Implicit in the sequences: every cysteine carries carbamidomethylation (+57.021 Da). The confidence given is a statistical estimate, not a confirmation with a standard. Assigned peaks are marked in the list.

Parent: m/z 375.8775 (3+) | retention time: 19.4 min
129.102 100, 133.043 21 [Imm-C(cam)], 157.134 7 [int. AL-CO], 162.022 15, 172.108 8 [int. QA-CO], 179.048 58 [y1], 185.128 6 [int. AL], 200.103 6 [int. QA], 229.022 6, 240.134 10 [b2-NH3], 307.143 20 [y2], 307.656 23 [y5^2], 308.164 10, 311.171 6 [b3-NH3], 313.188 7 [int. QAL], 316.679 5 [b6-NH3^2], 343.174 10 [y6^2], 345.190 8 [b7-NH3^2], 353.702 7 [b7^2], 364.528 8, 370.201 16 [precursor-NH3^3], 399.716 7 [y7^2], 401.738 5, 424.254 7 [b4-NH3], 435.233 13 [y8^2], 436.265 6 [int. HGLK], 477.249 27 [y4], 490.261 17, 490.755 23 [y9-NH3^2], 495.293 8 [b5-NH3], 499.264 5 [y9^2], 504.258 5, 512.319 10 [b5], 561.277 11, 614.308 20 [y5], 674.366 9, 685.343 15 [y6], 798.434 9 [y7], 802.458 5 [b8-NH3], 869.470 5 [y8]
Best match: KQALAHGLKC
Match confidence: 99%
Other candidates: none close
Modified residues: only the fixed ones | Calculated mass: 1124.6124 Da | Precursor mass error: -1.6 ppm | Explained intensity: 67% | Protein: Aconitate hydratase, mitochondrial (ACO2, Q99798) | Location: 401-410 | Organism: Homo sapiens | Stretches of unproven order: none

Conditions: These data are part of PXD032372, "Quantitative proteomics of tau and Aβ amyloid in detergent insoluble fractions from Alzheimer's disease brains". Sampled organism(s): Homo sapiens. Experimental condition: material: frontal cortex; clinical group: Alzheimer's disease. Cleaved with Lys-N. Acquisition details: instrument Orbitrap Eclipse, fragmentation HCD.